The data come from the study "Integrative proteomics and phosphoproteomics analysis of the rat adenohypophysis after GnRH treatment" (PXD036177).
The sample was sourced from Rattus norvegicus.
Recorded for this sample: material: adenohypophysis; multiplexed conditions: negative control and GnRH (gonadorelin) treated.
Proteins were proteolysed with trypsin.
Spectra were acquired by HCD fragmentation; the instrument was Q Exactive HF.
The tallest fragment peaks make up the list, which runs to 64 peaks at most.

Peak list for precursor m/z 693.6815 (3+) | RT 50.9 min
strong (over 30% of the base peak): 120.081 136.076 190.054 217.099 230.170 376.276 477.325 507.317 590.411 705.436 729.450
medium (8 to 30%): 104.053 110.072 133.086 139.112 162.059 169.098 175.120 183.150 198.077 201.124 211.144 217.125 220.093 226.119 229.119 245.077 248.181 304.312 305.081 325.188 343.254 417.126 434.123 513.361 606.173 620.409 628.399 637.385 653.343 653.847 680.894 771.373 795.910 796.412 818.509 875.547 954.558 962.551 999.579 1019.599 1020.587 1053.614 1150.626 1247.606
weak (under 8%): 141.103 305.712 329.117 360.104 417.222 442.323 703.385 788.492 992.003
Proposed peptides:
- [Acetyl]-M[Oxidation]DEDGLPLMGSGIDLTK[TMT6plex]	99%
PTMs: acetylation on the N-terminus, oxidation on M1 and a TMT 6/10/11-plex tag on K17; Formula: C85[13C]4H148N19[15N]O32S2; Monoisotopic mass: 2078.0114 Da; Mass error: +5.4 ppm; Matched intensity: 43%; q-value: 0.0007; Measured neutral mass: 2078.023 Da; Residues whose order the peaks leave open: D4-G5, P7-L8, G10-S11
Identified fragments:
| m/z | ion |
|---|---|
| 104.053 | imm M |
| 162.059 | a1 |
| 190.054 | b1 |
| 230.170 | cleaved tag |
| 305.081 | b2 |
| 360.104 | int(DED) |
| 376.276 | y1 |
| 417.126 | int(DEDG) |
| 434.123 | b3 |
| 477.325 | y2 |
| 590.411 | y3 |
| 606.173 | b5 |
| 680.894 | y11++ |
| 705.436 | y4 |
| 818.509 | y5 |
| 875.547 | y6 |
| 1019.599 | y8 |
| 1150.626 | y9 |